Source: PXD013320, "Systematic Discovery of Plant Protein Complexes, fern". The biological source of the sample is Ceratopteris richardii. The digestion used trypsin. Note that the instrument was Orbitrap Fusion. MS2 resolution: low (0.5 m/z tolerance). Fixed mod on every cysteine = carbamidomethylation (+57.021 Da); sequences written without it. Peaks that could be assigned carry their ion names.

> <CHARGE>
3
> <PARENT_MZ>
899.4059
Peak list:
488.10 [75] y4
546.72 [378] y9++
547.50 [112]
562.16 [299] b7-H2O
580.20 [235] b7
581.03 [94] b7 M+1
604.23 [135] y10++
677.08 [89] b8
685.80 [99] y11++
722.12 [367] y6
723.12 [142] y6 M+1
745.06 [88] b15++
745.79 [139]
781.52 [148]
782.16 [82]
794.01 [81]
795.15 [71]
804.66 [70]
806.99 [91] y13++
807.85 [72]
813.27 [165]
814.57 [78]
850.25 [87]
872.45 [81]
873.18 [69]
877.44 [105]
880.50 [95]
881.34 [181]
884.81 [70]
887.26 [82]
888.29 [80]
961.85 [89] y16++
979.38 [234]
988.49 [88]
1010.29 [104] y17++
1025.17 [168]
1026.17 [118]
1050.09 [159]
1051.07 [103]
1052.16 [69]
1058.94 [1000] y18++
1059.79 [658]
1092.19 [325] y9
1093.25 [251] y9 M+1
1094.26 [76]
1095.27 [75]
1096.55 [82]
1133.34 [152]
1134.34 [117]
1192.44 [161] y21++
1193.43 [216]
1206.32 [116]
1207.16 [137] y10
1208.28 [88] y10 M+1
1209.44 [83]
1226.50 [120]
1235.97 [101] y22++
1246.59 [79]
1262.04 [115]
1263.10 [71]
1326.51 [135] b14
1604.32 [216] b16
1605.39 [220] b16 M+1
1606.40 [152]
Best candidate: GPASGPLPPPPDDQYDPSWSM(ox)NQAR, probability 90%
Formula: C117H170N32O40S | Precursor error: -0.5 ppm | Cleavages seen: 11 of 24 | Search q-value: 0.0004 | Source protein: Monocopper oxidase-like protein SKU5 (KP509_02G106600, A0A8T2VHH8) | Position in protein: 313-337 | Taxon: Ceratopteris richardii | Neutral mass: 2695.196 Da